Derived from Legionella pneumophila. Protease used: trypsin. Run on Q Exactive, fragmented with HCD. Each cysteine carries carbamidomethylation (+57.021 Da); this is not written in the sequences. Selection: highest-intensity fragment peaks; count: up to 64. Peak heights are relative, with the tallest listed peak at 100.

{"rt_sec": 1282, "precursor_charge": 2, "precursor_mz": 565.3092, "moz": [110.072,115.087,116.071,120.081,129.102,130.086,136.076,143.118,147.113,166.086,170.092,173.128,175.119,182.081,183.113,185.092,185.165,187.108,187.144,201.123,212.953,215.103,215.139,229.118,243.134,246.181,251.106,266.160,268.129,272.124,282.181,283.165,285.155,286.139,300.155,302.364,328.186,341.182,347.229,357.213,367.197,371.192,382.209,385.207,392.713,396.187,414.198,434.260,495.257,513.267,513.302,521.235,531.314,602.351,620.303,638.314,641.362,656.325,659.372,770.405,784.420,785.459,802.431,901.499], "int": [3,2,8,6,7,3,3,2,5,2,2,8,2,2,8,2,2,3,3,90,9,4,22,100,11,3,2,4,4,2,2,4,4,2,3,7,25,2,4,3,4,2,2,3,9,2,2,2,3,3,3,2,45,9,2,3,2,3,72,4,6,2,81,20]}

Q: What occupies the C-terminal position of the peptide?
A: Lysine (K).

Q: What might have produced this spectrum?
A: DLVE(+14.02)GAPSTVK
Assignment confidence: strong, 90%

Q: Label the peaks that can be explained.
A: y1 at 147.113 | y2 at 246.181 | y3 at 347.229 | y4 at 434.260 | y5 at 531.314 | y5(2+) at 266.160 | y6 at 602.351 | y7 at 659.372 | y8 at 802.431 | y9 at 901.499 | b2 at 229.118 | b3 at 328.186 | y1-H2O at 129.102 | y1-NH3 at 130.086 | y5-H2O at 513.302 | y7-H2O at 641.362 | y8-H2O at 784.420 | y8-H2O(2+) at 392.713 | a2 at 201.123 | internal PS at 185.092 | internal VE(+14.02)-CO at 215.139 | internal VE(+14.02) at 243.134 | internal PST-H2O at 268.129 | internal E(+14.02)GA at 272.124 | internal PST at 286.139 | internal VE(+14.02)G at 300.155 | internal VE(+14.02)GA at 371.192 | internal PSTV at 385.207

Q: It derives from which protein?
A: Large ribosomal subunit protein bL12 (rplL, Q5ZYQ1), residues 91 to 101.